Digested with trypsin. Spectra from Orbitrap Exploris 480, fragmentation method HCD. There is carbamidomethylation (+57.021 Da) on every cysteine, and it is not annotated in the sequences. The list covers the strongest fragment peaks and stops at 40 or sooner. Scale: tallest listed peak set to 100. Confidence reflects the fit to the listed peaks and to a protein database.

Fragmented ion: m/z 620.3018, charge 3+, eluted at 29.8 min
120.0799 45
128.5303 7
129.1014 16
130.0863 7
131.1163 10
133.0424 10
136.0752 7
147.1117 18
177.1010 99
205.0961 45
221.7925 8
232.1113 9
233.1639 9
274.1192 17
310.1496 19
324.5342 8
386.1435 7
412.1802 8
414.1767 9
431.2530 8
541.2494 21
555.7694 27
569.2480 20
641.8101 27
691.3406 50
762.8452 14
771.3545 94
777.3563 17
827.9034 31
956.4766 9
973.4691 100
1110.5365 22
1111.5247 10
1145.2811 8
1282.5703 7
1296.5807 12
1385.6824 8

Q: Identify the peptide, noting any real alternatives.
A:
1) GFICVTAHPVGCEANVK - confident, 99%

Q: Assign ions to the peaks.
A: 120.0799 is imm(F) | 129.1014 is y1-H2O | 130.0863 is y1-NH3 | 133.0424 is imm(C(cam)) | 147.1117 is y1 | 177.1010 is a2 | 205.0961 is b2 | 274.1192 is int(IC) | 310.1496 is int(TAH) | 414.1767 is int(PVGC) | 431.2530 is y4 | 555.7694 is y10²⁺ | 641.8101 is y12²⁺ | 691.3406 is y13²⁺ | 762.8452 is y14-NH3²⁺ | 771.3545 is y14²⁺ | 777.3563 is y7 | 827.9034 is y15²⁺ | 973.4691 is y9 | 1110.5365 is y10

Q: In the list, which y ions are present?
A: y1, y4, y7, y9, y10, y12, y13, y14 and y15.

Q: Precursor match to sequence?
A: From the calculated m/z, 620.3028, an error of -1.6 ppm follows.

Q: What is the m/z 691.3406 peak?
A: m/z 691.3406 is assigned as y13²⁺, that is, the last 13 residues (VTAHPVGCEANVK), charge 2+.